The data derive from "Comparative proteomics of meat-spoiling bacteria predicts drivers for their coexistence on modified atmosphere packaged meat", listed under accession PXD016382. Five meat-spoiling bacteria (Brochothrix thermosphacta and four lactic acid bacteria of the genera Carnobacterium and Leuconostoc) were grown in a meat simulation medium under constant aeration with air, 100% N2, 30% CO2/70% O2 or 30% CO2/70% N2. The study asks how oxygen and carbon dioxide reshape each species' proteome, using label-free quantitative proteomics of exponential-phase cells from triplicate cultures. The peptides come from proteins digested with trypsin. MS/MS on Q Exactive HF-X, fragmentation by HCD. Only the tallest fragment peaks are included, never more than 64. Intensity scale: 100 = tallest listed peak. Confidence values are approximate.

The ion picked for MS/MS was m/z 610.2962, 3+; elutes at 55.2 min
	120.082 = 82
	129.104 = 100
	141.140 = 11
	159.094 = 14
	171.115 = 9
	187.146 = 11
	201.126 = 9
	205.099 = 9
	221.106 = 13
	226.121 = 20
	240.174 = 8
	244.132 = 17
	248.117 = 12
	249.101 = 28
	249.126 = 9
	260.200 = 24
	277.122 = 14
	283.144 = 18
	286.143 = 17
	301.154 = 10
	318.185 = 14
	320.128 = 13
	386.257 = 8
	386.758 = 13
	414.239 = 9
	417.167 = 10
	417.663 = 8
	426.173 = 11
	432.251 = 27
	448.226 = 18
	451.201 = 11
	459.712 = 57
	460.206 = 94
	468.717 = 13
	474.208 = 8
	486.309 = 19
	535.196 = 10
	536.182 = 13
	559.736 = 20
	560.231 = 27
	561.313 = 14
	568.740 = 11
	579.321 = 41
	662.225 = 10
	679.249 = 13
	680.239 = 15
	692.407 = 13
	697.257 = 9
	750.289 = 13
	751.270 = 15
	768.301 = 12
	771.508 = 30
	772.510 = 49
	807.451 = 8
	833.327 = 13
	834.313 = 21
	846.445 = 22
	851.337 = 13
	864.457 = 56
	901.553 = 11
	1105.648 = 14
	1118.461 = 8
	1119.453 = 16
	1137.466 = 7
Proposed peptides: {"[Gln->pyro-Glu]-QHGDDSGATLGDIFGDKL": "good, 90%"}
Mods: cyclisation to pyroglutamate on the N-terminus
Calculated monoisotopic mass: 1827.8275 Da
Error: +21.4 ppm
Explained intensity: 42%
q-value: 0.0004
Protein: 30S ribosomal protein S1 (rpsA, A0AB35G0T7)
Labelled peaks: 120.08: imm F | 221.11: a2 | 249.10: b2 | 260.20: y2 | 286.14: internal-LGD | 301.15: internal-GDK | 318.19: internal-IFG | 320.13: internal-FGD | 414.24: y4-H2O | 417.66: b9-H2O 2+ | 432.25: y4 | 448.23: internal-FGDK | 536.18: b5 | 560.23: b12-H2O 2+ | 561.31: y5-H2O | 579.32: y5 | 662.23: b7-H2O | 680.24: b7 | 692.41: y6 | 751.27: b8 | 834.31: b9-H2O | 846.45: y8-H2O | 864.46: y8 | 1119.45: b12-H2O | 1137.47: b12